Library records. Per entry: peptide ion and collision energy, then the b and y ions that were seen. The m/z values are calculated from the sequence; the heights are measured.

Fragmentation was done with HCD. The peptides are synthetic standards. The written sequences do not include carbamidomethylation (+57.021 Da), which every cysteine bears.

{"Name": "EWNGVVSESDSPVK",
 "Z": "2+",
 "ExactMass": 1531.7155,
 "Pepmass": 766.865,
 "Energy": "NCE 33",
 "mass_to_charge": [147.113, 316.129, 343.234, 430.266, 474.238, 487.194, 545.293, 586.262, 632.325, 761.368, 848.400, 947.468, 1046.536, 1103.558, 1217.601],
 "ab": [12, 16, 40, 37, 5, 8, 7, 4, 21, 14, 78, 100, 11, 35, 34],
 "label": ["y1", "b2", "y3", "y4", "y9 2+", "b4", "y5", "b5", "y6", "y7", "y8", "y9", "y10", "y11", "y12"]}

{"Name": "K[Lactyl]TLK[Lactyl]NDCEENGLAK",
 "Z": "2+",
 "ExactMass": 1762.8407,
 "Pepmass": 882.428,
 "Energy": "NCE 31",
 "mass_to_charge": [147.113, 218.150, 302.171, 331.234, 388.255, 415.255, 502.298, 615.371, 631.341, 631.782, 688.804, 729.414, 760.384, 782.370, 844.441, 1035.441, 1262.557, 1433.621],
 "ab": [23, 49, 100, 14, 32, 77, 34, 20, 24, 1, 1, 13, 19, 1, 8, 1, 1, 1],
 "label": ["y1", "y2", "b2", "y3", "y4", "b3", "y5", "b4", "y6", "b9 2+", "b10 2+", "b5", "y7", "y13 2+", "b6", "y9", "b9", "b11"]}

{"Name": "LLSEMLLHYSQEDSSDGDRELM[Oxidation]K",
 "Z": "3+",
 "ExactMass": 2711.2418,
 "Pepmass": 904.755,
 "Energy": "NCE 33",
 "mass_to_charge": [147.113, 227.175, 314.207, 346.692, 574.291, 577.261, 634.775, 687.375, 692.376, 864.424, 867.406, 888.373, 924.920, 937.518, 956.903, 979.451, 1013.445, 1066.483, 1153.515, 1153.516, 1243.544, 1268.542, 1300.086, 1612.676, 1775.739],
 "ab": [25, 100, 11, 10, 25, 19, 11, 22, 16, 34, 14, 12, 48, 16, 45, 10, 12, 13, 34, 34, 39, 16, 19, 10, 12],
 "label": ["y1", "b2", "b3", "y5 2+", "b5", "y10 2+", "y11 2+", "b6", "y5", "y7", "b15 2+", "y15 2+", "b16 2+", "b8", "y16 2+", "y8", "y17 2+", "y9", "y10", "b20 2+", "y21 2+", "y11", "y22 2+", "y14", "y15"]}